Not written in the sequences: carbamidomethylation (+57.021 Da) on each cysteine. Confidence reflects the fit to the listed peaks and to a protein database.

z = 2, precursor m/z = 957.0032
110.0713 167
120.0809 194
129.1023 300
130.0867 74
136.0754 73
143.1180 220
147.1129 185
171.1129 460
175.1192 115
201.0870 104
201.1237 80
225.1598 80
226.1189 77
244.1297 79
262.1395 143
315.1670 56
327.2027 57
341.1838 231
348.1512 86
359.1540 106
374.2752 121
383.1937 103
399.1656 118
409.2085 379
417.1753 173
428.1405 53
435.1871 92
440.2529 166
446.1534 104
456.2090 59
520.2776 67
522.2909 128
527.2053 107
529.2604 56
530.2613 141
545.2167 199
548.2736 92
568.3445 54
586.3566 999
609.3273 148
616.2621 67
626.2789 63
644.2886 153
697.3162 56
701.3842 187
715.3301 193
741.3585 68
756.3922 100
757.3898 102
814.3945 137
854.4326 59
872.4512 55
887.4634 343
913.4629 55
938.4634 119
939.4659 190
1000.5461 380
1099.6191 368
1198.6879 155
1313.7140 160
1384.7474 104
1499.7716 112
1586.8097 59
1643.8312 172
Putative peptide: VAVGSDADVVIWDPDKVK 0.99
PTMs: none | Calculated monoisotopic mass: 1911.9942 Da | Intensity explained: 60% | Bonds covered: 14 of 17 | Order not fixed by the main ion series: V1-A2, P14-D15, K16-V17
Explained peaks: y(1)-H2O = 129.1023, y(1)-NH3 = 130.0867, a(2) = 143.1180, y(1) = 147.1129, b(2) = 171.1129, int(DK) = 244.1297, int(AVGS) = 315.1670, b(4) = 327.2027, int(PDK) = 341.1838, int(VGSD) = 359.1540, y(3) = 374.2752, int(WDP) = 399.1656, int(PDKV) = 440.2529, int(DPDK) = 456.2090, b(6) = 529.2604, y(5)-H2O = 568.3445, y(5) = 586.3566, b(8)-H2O = 697.3162, y(6) = 701.3842, b(8) = 715.3301, b(9) = 814.3945, y(7) = 887.4634, b(10) = 913.4629, y(8) = 1000.5461, y(9) = 1099.6191, y(10) = 1198.6879, y(11) = 1313.7140, y(12) = 1384.7474, y(13) = 1499.7716, y(14) = 1586.8097, y(15) = 1643.8312

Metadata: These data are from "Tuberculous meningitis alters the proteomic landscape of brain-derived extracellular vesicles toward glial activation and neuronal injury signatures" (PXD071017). Species sampled: Oryctolagus cuniculus. Sample conditions: material: brain-derived extracellular vesicles. Protease for the digest: trypsin. Instrument = Orbitrap Exploris 240.